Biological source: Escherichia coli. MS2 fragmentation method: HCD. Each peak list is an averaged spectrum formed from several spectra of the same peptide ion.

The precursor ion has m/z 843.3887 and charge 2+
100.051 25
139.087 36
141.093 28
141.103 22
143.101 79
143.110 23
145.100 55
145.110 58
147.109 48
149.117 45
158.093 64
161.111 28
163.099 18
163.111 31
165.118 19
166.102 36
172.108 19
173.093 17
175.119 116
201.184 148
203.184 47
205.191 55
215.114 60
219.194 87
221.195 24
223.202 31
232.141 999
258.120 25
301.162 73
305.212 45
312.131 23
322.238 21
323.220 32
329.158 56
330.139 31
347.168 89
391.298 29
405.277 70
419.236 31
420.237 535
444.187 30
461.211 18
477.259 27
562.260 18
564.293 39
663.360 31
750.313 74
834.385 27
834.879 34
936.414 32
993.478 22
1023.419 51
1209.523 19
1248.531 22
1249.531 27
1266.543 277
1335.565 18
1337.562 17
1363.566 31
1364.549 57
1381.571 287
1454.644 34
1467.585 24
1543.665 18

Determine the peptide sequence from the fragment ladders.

Since the precursor at m/z 843.3887 has charge 2+, its neutral mass is 1684.763 Da.

y series | from C-terminus | start H2O + H+ (19.018):
y1 175.119: +156.101 = R
y2 232.141: +57.022 = G
y3 347.168: +115.027 = a mass that would fit D
y4 461.211: +114.043 = N
y5 562.260: +101.049 = T
y7 750.313: +188.053 = a mass that would fit G + M
y ion 1023.419: +273.106 = a mass that would fit S + W
y ion 1209.523: +186.104 = a mass that would fit S + V
y ion 1266.543: +57.020 = G
Difference between MH+ and the last y ion: 419.23 = a mass that would fit D, after taking off the terminal +304.21

b series, read from the N-terminus, starting from a proton (1.007):
b1 420.237: +419.230 = a mass that would fit D, after taking off the terminal +304.21
b2 477.259: +57.022 = G
b3 564.293: +87.034 = S
b4 663.360: +99.067 = V
b ion 993.478: +330.118 = an open gap
b ion 1454.644: +461.166 = an open gap
The whole peptide (MH+ - H2O) lies 213.12 above the last b ion, matching a mass that would fit G + R, or N + V

Between the cleavages of b 993.478 and y 750.313, by the precursor mass: 57.01 = G
Between the cleavages of b 993.478 and y 562.260, by the precursor mass: 131.04 = M

Reading, N- to C-terminus: <419.230>GSV<273.106>GMTN<115.027>GR (unresolved stretches are given as masses).

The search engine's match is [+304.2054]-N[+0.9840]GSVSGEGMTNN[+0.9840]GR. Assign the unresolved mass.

Gap 419.230 -> [+304.2054]-N[+0.9840] (419.232)
Gap 273.106 -> SGE (273.096)
Gap 115.027 -> N[+0.9840] (115.027)
Total: 1684.763 Da calculated, 1684.763 Da from the precursor.

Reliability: high, 99%
Peaks accounted for: [(175.119, "y_1"), (232.141, "y_2"), (347.168, "y_3"), (461.211, "y_4"), (562.260, "y_5"), (750.313, "y_7"), (1023.419, "y_10"), (1209.523, "y_12"), (1266.543, "y_13"), (420.237, "b_1"), (477.259, "b_2"), (564.293, "b_3"), (663.360, "b_4"), (993.478, "b_8"), (1454.644, "b_12"), (158.093, "y_1-NH3"), (215.114, "y_2-NH3"), (329.158, "y_3-H2O"), (330.139, "y_3-NH3"), (444.187, "y_4-NH3"), (1248.531, "y_13-H2O"), (1249.531, "y_13-NH3"), (834.385, "prec-H2O²⁺"), (834.879, "prec-NH3²⁺"), (305.212, "whole tag")]